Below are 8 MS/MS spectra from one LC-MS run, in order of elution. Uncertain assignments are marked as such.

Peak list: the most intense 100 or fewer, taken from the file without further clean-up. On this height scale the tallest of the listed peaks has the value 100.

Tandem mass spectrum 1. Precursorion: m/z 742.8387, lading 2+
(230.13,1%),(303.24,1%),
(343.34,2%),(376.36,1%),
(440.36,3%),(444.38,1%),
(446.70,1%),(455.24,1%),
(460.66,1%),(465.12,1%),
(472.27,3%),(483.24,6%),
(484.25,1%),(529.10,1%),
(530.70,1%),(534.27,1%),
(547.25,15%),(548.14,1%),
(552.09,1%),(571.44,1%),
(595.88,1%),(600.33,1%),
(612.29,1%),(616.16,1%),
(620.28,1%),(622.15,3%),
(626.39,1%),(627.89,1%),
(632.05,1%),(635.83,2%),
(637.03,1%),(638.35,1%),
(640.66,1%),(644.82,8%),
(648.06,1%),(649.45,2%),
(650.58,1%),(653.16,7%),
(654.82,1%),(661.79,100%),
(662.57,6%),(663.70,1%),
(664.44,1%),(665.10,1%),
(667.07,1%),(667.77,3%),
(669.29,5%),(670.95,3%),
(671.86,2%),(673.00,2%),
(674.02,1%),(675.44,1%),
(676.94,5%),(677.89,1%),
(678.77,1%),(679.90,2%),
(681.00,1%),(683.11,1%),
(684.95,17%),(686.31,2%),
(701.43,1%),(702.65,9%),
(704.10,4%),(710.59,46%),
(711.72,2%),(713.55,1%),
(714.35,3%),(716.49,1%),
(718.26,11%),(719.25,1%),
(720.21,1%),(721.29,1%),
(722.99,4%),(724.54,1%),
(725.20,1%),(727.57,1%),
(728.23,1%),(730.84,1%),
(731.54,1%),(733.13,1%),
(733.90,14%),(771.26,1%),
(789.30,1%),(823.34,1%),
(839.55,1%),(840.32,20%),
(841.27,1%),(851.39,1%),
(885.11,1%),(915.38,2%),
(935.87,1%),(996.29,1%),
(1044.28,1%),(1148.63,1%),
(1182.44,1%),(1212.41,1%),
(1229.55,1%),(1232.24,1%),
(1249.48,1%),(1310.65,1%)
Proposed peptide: [TMT6plex]-LEQNGS[Phospho]PM[Oxidation]GAR, confident
Modified residues: a TMT 6/10/11-plex tag on the N-terminus, phosphorylation on S6 and oxidation on M8
Molecular formula: C54[13C]4H99N17[15N]O23PS
Theoretical neutral mass: 1483.6693 Da
Precursor mass error: -4.4 ppm
Bond coverage: 2 of 10
Species: Homo sapiens
Observed mass: 1483.663 Da
Identified fragments:
m/z 547.25: y5
m/z 472.27: b2
m/z 840.32: b6-H3PO4
m/z 733.90: precursor-H2O²⁺
m/z 548.14: y5+i
m/z 841.27: b6-H3PO4+i

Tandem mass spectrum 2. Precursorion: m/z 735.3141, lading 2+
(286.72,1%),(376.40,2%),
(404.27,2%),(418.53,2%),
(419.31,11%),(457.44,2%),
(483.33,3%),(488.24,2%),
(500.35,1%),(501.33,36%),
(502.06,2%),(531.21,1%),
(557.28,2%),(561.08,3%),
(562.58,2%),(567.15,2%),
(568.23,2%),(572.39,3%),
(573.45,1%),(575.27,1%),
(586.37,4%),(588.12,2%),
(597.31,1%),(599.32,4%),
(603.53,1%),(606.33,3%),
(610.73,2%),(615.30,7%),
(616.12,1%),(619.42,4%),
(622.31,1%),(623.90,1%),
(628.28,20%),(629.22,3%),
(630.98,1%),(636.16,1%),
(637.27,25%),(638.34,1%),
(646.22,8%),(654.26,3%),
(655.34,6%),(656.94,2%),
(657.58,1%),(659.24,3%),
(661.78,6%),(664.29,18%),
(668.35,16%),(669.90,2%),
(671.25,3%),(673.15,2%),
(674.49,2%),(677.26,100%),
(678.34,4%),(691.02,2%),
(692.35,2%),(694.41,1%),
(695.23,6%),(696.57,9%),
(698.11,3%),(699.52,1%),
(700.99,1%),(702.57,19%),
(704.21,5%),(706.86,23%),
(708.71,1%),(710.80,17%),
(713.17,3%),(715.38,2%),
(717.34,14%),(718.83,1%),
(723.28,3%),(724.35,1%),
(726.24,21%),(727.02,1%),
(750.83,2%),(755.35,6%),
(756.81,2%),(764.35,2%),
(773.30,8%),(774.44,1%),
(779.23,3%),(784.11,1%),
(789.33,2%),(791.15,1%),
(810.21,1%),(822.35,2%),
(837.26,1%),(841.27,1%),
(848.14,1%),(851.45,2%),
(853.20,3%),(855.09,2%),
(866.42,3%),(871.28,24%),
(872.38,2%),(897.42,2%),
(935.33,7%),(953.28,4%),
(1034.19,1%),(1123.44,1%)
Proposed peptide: [TMT6plex]-STT[Phospho]PTSS[Phospho]PFR, tentative; or [TMT6plex]-S[Phospho]TTPTSS[Phospho]PFR, doubtful; or [TMT6plex]-ST[Phospho]TPTSS[Phospho]PFR, doubtful
Same sequence; the site is what is uncertain.
Species: Homo sapiens
Observed mass: 1468.614 Da
Identified fragments (best match):
m/z 419.31: y3
m/z 586.37: y4
m/z 871.28: y7
m/z 599.32: b3
m/z 696.57: b4
m/z 488.24: y4-H3PO4
m/z 655.34: y5-H2O
m/z 773.30: y7-H3PO4
m/z 501.33: b3-H3PO4
m/z 866.42: b6-H2O
m/z 668.35: a4
m/z 726.24: precursor-H2O²⁺
m/z 774.44: y7-H3PO4+i
m/z 872.38: y7+i

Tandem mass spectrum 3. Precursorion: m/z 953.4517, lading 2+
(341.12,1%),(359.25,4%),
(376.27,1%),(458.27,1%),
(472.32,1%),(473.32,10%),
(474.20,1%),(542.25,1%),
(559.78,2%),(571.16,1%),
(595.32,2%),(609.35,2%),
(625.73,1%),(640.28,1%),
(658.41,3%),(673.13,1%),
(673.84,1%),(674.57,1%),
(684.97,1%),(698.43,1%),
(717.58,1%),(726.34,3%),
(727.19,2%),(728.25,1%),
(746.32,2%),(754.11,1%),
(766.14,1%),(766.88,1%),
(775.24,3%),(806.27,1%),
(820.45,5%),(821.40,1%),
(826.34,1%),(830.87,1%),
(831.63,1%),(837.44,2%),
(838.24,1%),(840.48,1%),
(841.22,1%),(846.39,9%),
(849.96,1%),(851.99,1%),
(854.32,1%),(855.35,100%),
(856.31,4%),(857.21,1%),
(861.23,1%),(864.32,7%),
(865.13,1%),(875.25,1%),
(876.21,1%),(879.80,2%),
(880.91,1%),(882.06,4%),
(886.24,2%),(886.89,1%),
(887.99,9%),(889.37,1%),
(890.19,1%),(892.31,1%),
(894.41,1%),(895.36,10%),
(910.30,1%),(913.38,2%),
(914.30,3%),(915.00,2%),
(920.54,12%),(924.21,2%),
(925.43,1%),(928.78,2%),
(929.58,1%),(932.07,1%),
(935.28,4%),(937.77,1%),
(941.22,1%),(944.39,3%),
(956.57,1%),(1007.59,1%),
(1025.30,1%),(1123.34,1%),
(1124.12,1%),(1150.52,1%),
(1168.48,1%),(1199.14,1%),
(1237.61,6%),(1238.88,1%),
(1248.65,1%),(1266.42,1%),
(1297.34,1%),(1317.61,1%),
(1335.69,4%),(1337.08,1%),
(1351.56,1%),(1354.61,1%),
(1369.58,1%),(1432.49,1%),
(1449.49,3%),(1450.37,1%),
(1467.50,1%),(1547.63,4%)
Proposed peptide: [TMT6plex]-VETVSQPS[Phospho]ES[Phospho]PK[TMT6plex], tentative; or [TMT6plex]-VETVS[Phospho]QPSES[Phospho]PK[TMT6plex], doubtful
Same sequence; the site is what is uncertain.
Species: Homo sapiens
Observed mass: 1904.889 Da
Identified fragments (best match):
m/z 473.32: y2
m/z 658.41: b4
m/z 359.25: y1-NH3
m/z 935.28: y6-H3PO4
m/z 855.35: b6-H2O
m/z 1335.69: b10-H3PO4
m/z 944.39: precursor-H2O²⁺
m/z 474.20: y2+i

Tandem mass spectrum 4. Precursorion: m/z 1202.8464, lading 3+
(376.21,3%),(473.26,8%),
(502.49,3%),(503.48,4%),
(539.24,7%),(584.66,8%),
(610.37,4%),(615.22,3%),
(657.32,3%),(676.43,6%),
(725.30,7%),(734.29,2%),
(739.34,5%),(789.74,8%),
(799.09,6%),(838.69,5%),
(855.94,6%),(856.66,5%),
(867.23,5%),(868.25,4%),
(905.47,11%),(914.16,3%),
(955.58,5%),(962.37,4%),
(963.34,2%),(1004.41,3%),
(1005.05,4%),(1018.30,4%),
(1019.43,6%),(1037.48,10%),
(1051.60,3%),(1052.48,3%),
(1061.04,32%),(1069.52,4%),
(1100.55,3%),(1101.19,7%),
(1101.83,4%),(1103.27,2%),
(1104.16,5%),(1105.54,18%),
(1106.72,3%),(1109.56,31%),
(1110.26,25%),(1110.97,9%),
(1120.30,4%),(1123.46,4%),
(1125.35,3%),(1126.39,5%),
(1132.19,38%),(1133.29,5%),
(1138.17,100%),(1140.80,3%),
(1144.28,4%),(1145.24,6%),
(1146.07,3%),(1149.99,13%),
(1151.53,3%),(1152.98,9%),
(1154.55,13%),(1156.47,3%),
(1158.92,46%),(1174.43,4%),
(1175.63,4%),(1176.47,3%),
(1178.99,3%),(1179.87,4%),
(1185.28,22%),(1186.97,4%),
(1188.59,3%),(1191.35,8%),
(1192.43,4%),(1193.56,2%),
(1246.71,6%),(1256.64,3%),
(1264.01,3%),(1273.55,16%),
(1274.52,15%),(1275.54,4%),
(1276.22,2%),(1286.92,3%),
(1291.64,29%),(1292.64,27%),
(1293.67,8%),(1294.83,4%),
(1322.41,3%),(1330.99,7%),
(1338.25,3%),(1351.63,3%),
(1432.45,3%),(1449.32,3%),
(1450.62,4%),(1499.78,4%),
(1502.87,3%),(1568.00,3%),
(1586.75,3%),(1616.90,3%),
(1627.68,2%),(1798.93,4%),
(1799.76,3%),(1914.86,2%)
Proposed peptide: [TMT6plex]-ANSIGSTSASSVPNT[Phospho]DDEDS[Phospho]DYHQEAYK[TMT6plex], confident
Modified residues: a TMT 6/10/11-plex tag on the N-terminus, phosphorylation on T15, phosphorylation on S20 and a TMT 6/10/11-plex tag on K28
Molecular formula: C138[13C]8H224N36[15N]2O64P2
Theoretical neutral mass: 3605.5126 Da
Precursor mass error: +1.3 ppm
Bond coverage: 10 of 27
Species: Homo sapiens
Observed mass: 3605.517 Da
Identified fragments:
m/z 376.21: y1
m/z 539.24: y2
m/z 610.37: y3
m/z 739.34: y4
m/z 1110.26: y15²⁺
m/z 1158.92: y16²⁺
m/z 615.22: b4
m/z 1105.54: b10
m/z 1291.64: b12
m/z 1502.87: b14
m/z 1798.93: b16
m/z 1351.63: y9-H3PO4
m/z 676.43: y9-H3PO4²⁺
m/z 855.94: y12-H3PO4²⁺
m/z 1061.04: y15-H3PO4²⁺
m/z 1273.55: b12-H2O
m/z 1106.72: b10+i
m/z 1274.52: b12-H2O+i
m/z 1292.64: b12+i
m/z 1799.76: b16+i

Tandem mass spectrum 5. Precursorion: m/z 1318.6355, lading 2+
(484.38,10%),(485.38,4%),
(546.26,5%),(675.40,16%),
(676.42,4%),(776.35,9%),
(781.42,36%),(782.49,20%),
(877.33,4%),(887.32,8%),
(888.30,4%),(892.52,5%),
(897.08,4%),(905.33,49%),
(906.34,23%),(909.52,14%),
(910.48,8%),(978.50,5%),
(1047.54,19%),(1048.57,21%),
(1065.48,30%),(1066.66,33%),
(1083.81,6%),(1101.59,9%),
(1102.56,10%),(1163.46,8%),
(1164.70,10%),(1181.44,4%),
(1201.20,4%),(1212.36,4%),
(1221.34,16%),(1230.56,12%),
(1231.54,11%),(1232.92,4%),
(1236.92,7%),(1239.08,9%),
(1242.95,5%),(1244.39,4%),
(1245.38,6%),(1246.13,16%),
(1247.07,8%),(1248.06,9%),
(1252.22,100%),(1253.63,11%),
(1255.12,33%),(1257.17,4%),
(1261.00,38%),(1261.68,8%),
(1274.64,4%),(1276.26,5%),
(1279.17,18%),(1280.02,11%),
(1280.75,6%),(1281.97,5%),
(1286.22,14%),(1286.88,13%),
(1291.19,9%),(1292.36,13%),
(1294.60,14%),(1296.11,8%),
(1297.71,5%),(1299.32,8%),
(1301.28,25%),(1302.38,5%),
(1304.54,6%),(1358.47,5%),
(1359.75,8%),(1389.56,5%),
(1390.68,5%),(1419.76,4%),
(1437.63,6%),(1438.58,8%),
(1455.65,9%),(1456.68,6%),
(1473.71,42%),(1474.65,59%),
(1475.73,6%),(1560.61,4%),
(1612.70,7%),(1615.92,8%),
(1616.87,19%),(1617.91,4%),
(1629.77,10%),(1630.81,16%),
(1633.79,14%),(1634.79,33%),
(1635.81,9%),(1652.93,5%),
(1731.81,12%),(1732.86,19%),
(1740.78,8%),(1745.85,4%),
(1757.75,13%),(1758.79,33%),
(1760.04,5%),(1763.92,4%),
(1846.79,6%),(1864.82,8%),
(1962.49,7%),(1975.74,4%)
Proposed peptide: [TMT6plex]-SGTAETEPVEQDSS[Phospho]QPSLPLVR, fairly confident
Modified residues: a TMT 6/10/11-plex tag on the N-terminus and phosphorylation on S14
Molecular formula: C105[13C]4H180N28[15N]O44P
Theoretical neutral mass: 2635.2581 Da
Precursor mass error: -0.6 ppm
Bond coverage: 12 of 21
Species: Homo sapiens
Observed mass: 2635.256 Da
Identified fragments:
m/z 484.38: y4
m/z 781.42: y7
m/z 909.52: y8
m/z 1163.46: y10
m/z 1634.79: y14
m/z 1731.81: y15
m/z 546.26: b4
m/z 675.40: b5
m/z 776.35: b6
m/z 905.33: b7
m/z 1101.59: b9
m/z 1230.56: b10
m/z 1473.71: b12
m/z 1560.61: b13
m/z 892.52: y8-NH3
m/z 978.50: y9-H3PO4
m/z 1065.48: y10-H3PO4
m/z 1261.68: y11-NH3
m/z 1389.56: y12-NH3
m/z 1437.63: y13-H3PO4
m/z 1616.87: y14-H2O
m/z 1633.79: y15-H3PO4
m/z 1455.65: b12-H2O
m/z 1629.77: b14-H3PO4
m/z 1757.75: b15-H3PO4
m/z 485.38: y4+i
m/z 676.42: b5+i
m/z 782.49: y7+i
m/z 906.34: b7+i
m/z 910.48: y8+i
m/z 1231.54: b10+i
m/z 1390.68: y12-NH3+i
m/z 1617.91: y14-H2O+i
m/z 1635.81: y14+i

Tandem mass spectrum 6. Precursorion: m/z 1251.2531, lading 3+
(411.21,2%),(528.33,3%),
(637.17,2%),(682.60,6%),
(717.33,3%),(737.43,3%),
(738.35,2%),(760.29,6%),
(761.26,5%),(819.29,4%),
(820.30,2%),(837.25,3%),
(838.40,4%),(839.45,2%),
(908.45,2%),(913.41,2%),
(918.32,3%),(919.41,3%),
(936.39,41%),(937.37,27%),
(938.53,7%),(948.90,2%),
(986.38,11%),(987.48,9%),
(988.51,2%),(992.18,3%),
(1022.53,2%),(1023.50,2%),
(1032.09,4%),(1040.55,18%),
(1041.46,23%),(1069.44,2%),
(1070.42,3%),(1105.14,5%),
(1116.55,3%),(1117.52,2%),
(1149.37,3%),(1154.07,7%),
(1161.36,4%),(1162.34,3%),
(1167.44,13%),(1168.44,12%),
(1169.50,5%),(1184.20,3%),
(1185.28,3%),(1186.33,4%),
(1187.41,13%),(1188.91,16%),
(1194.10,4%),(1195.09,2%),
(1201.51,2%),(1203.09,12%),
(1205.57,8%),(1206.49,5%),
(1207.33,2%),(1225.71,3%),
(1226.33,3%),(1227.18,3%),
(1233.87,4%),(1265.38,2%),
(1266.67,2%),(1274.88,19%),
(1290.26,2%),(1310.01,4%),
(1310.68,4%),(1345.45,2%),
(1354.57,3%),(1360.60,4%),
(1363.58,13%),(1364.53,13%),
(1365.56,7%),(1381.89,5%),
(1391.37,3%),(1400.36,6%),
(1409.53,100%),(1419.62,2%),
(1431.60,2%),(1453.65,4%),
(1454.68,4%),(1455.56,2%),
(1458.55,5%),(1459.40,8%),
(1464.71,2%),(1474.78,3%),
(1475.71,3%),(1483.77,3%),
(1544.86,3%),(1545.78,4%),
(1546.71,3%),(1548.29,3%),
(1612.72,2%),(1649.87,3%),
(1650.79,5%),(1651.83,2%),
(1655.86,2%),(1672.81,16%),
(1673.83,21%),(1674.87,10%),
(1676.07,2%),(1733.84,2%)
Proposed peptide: [TMT6plex]-T[Phospho]PETVVPTAPELQPSTSTDQPVT[Phospho]PEPTSQATR, fairly confident
Modified residues: a TMT 6/10/11-plex tag on the N-terminus, phosphorylation on T1 and phosphorylation on T23
Molecular formula: C151[13C]4H254N39[15N]O63P2
Theoretical neutral mass: 3750.7481 Da
Precursor mass error: -2.8 ppm
Bond coverage: 12 of 31
Species: Homo sapiens
Observed mass: 3750.737 Da
Identified fragments:
m/z 760.29: y7
m/z 986.38: y9
m/z 1167.44: y10
m/z 1363.58: y12
m/z 1040.55: y19²⁺
m/z 411.21: b1
m/z 637.17: b3
m/z 837.25: b5
m/z 936.39: b6
m/z 1205.57: b9
m/z 1431.60: b11
m/z 1544.86: b12
m/z 1672.81: b13
m/z 1069.44: y10-H3PO4
m/z 1409.53: y27-H3PO4²⁺
m/z 819.29: b5-H2O
m/z 838.40: b6-H3PO4
m/z 1116.55: b8-H2O
m/z 908.45: a6
m/z 820.30: b5-H2O+i
m/z 839.45: b6-H3PO4+i
m/z 937.37: b6+i
m/z 1206.49: b9+i
m/z 1364.53: y12+i

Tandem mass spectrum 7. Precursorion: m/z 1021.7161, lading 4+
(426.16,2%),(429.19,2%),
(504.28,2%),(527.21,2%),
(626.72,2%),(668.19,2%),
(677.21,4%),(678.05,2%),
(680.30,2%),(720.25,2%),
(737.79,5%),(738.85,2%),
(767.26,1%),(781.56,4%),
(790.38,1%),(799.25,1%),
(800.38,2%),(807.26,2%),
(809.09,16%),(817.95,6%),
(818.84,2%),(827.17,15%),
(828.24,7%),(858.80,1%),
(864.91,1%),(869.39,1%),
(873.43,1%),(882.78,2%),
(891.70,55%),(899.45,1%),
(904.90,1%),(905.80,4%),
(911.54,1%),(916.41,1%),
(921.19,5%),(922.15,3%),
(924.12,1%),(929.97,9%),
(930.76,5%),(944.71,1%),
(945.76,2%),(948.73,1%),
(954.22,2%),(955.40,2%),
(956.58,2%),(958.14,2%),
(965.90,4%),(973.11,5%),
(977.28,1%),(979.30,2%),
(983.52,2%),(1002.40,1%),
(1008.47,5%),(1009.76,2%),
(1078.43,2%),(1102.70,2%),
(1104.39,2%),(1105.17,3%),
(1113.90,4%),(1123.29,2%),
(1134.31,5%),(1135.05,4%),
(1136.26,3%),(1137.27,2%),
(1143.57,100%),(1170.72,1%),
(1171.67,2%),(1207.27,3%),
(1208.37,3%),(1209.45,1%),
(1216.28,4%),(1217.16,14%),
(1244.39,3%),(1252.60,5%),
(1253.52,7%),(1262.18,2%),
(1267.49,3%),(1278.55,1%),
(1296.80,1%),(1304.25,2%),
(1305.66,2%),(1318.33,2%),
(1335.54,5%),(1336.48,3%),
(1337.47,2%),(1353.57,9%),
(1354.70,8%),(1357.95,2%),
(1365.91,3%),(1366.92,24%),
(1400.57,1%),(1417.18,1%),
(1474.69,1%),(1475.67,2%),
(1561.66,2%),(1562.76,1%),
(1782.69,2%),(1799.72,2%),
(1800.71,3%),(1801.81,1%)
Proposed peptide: [TMT6plex]-GS[Phospho]PEFPAQETPTTFPEEAPTVSPAVAQSNSSEEEAR, confident
Modified residues: a TMT 6/10/11-plex tag on the N-terminus and phosphorylation on S2
Molecular formula: C169[13C]4H265N43[15N]O68P
Theoretical neutral mass: 4082.8473 Da
Precursor mass error: -2.9 ppm
Bond coverage: 9 of 35
Species: Homo sapiens
Observed mass: 4082.835 Da
Identified fragments:
m/z 807.26: y7
m/z 1008.47: y9
m/z 737.79: y14²⁺
m/z 781.56: y15²⁺
m/z 929.97: y18²⁺
m/z 680.30: b4
m/z 1252.60: b9
m/z 1353.57: b10
m/z 1799.72: b14
m/z 956.58: y19-H2O²⁺
m/z 1335.54: b10-H2O
m/z 891.70: b14-H2O²⁺
m/z 827.17: b5 or b13²⁺
m/z 1354.70: b10+i

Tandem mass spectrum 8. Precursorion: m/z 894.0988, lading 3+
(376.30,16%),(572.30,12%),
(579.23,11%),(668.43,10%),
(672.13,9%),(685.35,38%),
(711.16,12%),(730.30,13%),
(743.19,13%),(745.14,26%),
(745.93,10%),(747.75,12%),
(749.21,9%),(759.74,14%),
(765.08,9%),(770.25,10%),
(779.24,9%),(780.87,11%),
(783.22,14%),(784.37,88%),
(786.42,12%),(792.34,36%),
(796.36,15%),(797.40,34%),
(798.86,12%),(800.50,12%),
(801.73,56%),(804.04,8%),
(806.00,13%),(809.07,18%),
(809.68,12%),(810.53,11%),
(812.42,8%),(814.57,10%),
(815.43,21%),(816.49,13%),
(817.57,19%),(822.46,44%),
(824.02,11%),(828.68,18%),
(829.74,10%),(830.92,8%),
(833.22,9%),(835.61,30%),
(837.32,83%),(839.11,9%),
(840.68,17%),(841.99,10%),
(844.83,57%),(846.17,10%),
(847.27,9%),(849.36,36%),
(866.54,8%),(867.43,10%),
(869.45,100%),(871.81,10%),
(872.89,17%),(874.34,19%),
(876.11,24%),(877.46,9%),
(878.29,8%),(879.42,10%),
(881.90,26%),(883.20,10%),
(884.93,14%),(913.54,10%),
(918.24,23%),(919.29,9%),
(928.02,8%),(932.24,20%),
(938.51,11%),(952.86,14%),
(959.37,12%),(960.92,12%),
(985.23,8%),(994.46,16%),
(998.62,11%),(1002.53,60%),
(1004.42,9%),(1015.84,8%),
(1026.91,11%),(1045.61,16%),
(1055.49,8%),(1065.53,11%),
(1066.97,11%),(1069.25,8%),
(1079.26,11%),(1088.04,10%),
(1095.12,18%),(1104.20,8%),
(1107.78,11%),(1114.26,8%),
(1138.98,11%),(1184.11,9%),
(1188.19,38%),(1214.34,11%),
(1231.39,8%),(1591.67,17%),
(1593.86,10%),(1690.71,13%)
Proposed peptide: [TMT6plex]-DNLIVPILEEEVQNS[Phospho]VSGESEA, fairly confident
Modified residues: a TMT 6/10/11-plex tag on the N-terminus and phosphorylation on S15
Molecular formula: C108[13C]4H184N26[15N]O46P
Theoretical neutral mass: 2679.2731 Da
Precursor mass error: +0.6 ppm
Bond coverage: 11 of 21
Species: Homo sapiens
Observed mass: 2679.275 Da
Identified fragments:
m/z 579.23: y6
m/z 959.37: y9
m/z 572.30: b3
m/z 685.35: b4
m/z 784.37: b5
m/z 994.46: b7
m/z 1107.78: b8
m/z 747.75: b11²⁺
m/z 1593.86: b12
m/z 797.40: b12²⁺
m/z 1095.12: b17²⁺
m/z 1188.19: b19²⁺
m/z 1138.98: b19-H3PO4²⁺

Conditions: Biological source: Homo sapiens. Sample details: strain: HEK293T; material: cells; extract: phosphopeptide enrichment (Fe-NTA); fraction: 3. The peptides result from digestion with trypsin. Tandem mass spectra were obtained on Orbitrap Fusion Lumos by means of CID fragmentation. Fragment m/z values are accurate only to about 0.5.